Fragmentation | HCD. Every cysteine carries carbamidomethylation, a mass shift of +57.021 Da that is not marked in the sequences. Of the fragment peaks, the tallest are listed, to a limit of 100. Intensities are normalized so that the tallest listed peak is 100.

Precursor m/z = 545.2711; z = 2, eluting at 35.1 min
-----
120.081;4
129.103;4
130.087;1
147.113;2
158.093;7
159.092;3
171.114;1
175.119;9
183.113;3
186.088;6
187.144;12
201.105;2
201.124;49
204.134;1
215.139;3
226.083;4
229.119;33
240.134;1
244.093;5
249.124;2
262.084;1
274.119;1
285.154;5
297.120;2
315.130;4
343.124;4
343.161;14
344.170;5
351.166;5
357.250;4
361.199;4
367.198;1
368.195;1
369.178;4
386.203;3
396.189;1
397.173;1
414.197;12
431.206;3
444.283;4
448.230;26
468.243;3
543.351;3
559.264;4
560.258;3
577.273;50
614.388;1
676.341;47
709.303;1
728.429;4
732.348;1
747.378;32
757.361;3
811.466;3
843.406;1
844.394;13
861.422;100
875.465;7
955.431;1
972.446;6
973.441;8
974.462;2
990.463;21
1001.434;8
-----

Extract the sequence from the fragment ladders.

Neutral mass 1088.528 Da (precursor m/z 545.2711, 2+).

y ions in order from the C-terminus, measured from water plus a proton (19.018):
y1 175.119: +156.101 = R
y2 361.199: +186.080 = W
y3 448.230: +87.031 = S
y4 577.273: +129.043 = E
y5 676.341: +99.068 = V
y6 747.378: +71.037 = A
y7 861.422: +114.044 = N
y8 990.463: +129.041 = E
Subtract the last y ion from the whole peptide (MH+): 99.07 = V

b ladder, read from the N-terminal end, beginning with a proton (1.007):
b2 229.119: +228.112 = tentatively D + L/I, or E + V, or M + P, order unknown
b3 343.161: +114.042 = N
b4 414.197: +71.036 = A

The matched sequence, VENAVESWR, has a theoretical mass of 1088.525 Da.

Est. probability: 99%
Assigned peaks:
  158.093 y(1)-17
  159.092 imm(W)
  171.114 internal AV
  175.119 y(1)
  186.088 internal NA
  201.124 a(2)
  226.083 internal EN-18
  229.119 b(2)
  244.093 internal EN
  274.119 internal SW
  285.154 internal NAV
  297.120 internal ENA-18
  315.130 internal ENA
  343.161 b(3)
  344.170 y(2)-17
  361.199 y(2)
  386.203 a(4)
  396.189 b(4)-18
  397.173 b(4)-17
  414.197 b(4)
  431.206 y(3)-17
  448.230 y(3)
  559.264 y(4)-18
  577.273 y(4)
  676.341 y(5)
  747.378 y(6)
  843.406 y(7)-18
  844.394 y(7)-17
  861.422 y(7)
  972.446 y(8)-18
  973.441 y(8)-17
  990.463 y(8)